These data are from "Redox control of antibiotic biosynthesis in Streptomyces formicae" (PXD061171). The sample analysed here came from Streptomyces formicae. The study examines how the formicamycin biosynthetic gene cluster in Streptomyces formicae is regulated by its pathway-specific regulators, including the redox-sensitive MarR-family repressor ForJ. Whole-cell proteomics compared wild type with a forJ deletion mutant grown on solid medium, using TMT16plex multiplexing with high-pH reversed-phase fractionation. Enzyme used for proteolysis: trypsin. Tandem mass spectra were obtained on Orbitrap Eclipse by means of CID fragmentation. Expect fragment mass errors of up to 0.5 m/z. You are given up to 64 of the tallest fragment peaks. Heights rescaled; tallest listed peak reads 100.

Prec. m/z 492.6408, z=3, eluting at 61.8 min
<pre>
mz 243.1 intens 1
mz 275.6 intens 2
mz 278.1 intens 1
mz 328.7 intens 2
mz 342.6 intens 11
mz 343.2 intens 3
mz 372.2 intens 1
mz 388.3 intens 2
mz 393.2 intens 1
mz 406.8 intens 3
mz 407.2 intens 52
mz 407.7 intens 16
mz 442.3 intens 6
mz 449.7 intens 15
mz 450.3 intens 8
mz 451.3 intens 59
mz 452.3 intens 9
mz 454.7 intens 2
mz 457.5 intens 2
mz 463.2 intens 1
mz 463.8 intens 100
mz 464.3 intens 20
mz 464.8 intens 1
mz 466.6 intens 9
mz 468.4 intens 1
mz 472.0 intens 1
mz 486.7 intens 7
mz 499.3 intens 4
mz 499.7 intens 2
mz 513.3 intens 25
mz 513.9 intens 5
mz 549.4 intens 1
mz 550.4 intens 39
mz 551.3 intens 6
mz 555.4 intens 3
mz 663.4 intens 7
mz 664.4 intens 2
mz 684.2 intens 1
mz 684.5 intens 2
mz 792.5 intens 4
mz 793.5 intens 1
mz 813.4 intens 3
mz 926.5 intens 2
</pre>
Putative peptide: [TMTpro]-HLEELVK[TMTpro]
Assignment confidence: confident, 99%
Modified residues: a TMTpro tag on the N-terminus and a TMTpro tag on K7 | Calculated mass: 1474.9005 Da | Explained intensity: 76% | Cleavages seen: 6 of 6 | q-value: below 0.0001 | Organism: Streptomyces formicae | Precursor neutral mass: 1474.901 Da | Residues the ladder does not order: none
Explained peaks:
b_3++	342.6
b_4++	407.2
b_1	442.3
y_1	451.3
y_1 isotope	452.3
b_5++	463.8
parent-H2O+++	486.7
b_6++	513.3
y_2	550.4
y_2 isotope	551.3
b_2	555.4
y_3	663.4
y_3 isotope	664.4
y_4	792.5
y_4 isotope	793.5
b_4	813.4
b_5	926.5